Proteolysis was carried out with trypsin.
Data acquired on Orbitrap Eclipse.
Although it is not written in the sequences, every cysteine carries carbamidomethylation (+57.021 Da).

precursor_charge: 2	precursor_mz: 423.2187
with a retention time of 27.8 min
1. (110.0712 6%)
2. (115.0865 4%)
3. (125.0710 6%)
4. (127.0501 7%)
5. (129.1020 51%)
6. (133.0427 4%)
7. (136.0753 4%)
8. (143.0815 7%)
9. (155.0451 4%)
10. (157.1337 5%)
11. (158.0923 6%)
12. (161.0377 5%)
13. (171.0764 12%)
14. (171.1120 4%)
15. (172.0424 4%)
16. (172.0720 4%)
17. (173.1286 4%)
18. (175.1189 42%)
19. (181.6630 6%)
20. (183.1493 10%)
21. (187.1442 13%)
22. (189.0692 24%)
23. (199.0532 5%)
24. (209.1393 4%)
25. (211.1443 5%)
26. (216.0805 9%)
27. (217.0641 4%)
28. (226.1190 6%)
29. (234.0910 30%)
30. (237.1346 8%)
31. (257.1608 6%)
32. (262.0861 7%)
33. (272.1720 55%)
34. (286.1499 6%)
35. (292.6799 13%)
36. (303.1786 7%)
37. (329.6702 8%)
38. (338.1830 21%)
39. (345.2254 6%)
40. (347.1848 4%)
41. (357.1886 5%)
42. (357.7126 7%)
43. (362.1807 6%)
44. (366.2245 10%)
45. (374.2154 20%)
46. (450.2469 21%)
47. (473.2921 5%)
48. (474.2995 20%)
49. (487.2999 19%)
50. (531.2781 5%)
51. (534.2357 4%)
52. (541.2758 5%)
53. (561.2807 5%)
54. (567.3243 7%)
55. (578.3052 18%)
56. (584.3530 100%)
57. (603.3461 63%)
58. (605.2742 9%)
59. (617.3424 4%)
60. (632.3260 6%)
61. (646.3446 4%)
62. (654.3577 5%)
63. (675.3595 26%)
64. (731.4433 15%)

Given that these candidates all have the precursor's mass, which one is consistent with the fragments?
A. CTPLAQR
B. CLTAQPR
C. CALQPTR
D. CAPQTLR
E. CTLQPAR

Candidate A: CTPLAQR. The b and y ions that match come to 7 for A, 2 for B, 1 for C, 1 for D and 4 for E.

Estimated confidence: near certain, 99%
Interpreted peaks: a1 = 133.04 | y1-NH3 = 158.09 | y1 = 175.12 | a2 = 234.09 | b2 = 262.09 | y2-NH3 = 286.15 | y5++ = 292.68 | y2 = 303.18 | y3-NH3 = 357.19 | y3 = 374.22 | y4 = 487.30 | y5-NH3 = 567.32 | y5 = 584.35